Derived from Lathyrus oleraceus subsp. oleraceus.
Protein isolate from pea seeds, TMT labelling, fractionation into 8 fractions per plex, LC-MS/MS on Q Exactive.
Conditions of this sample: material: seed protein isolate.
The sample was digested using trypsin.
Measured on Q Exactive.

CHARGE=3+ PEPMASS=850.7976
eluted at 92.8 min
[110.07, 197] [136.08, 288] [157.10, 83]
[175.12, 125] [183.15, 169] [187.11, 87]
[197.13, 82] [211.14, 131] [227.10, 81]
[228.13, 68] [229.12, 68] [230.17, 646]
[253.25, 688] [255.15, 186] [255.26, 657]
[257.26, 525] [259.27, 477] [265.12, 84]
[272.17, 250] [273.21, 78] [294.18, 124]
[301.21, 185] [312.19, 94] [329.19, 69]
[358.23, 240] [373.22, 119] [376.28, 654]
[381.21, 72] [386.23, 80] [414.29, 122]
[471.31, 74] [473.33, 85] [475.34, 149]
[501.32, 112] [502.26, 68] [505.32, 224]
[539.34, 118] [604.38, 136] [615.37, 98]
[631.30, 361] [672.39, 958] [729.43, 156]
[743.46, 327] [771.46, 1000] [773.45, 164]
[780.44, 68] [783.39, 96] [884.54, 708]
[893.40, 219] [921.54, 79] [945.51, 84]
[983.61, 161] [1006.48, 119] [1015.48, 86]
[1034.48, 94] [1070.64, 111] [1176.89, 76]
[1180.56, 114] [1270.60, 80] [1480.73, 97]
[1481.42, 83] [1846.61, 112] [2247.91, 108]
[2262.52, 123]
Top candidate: [TMT6plex]-AIGGSGVLVSPLTYIFDEETPR
How sure: firm
Modified residues: a TMT 6/10/11-plex tag on the N-terminus; Bonds covered: 17 of 21; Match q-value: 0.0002; Species: Pisum sativum; Neutral mass: 2549.371 Da
Ion assignments: 175.12 = y1, 272.17 = y2, 373.22 = y3, 502.26 = y4, 631.30 = y5, 893.40 = y7, 1006.48 = y8, 1270.60 = y10, 1480.73 = y12, 301.21 = b1, 414.29 = b2, 471.31 = b3, 615.37 = b5, 672.39 = b6, 771.46 = b7, 884.54 = b8, 983.61 = b9, 1070.64 = b10, 255.15 = y2-NH3, 273.21 = a1, 743.46 = a7, 157.10 = GV internal, 183.15 = PL-CO internal, 187.11 = VS internal, 211.14 = PL internal, 228.13 = IGG internal, 265.12 = TY internal, 294.18 = PLT-H2O internal, 312.19 = PLT internal, 136.08 = immonium Y, 230.17 = whole tag